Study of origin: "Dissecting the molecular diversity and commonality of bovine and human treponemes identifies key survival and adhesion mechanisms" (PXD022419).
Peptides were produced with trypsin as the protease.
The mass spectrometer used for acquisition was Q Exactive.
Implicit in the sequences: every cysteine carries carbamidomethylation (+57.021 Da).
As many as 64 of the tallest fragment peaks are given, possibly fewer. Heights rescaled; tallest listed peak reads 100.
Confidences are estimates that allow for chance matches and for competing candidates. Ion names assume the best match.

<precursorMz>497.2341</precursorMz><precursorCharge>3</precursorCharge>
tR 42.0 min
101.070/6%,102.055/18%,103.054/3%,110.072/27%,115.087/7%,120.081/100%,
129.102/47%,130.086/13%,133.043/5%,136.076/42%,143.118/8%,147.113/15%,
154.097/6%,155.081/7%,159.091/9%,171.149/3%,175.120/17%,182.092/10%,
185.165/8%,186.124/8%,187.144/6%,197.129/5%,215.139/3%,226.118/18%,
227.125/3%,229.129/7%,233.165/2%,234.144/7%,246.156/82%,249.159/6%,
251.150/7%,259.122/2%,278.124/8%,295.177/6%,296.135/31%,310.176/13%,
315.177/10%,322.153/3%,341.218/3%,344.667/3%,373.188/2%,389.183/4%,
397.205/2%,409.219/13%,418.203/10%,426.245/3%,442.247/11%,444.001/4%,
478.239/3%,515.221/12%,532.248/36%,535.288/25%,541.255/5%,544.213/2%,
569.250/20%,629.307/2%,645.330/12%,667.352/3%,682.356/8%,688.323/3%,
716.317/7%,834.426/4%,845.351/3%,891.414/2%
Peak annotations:
imm. E 102.055
imm. H 110.072
imm. F 120.081
imm. C(cam) 133.043
y1 175.120
y2-NH3 229.129
y2 246.156
internal HL 251.150
b3-H2O 278.124
b3 296.135
b4 409.219
y4 418.203
y5-NH3 515.221
y5 532.248
a5 541.255
b5 569.250
y6 645.330
a6 688.323
b6 716.317
Call: SAHLCFELNGDAR 99%
Modifications: only the fixed ones | Monoisotopic mass: 1488.6780 Da | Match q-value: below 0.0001 | Measured neutral mass: 1488.680 Da | Order taken from the database: S1-H3, G10-D11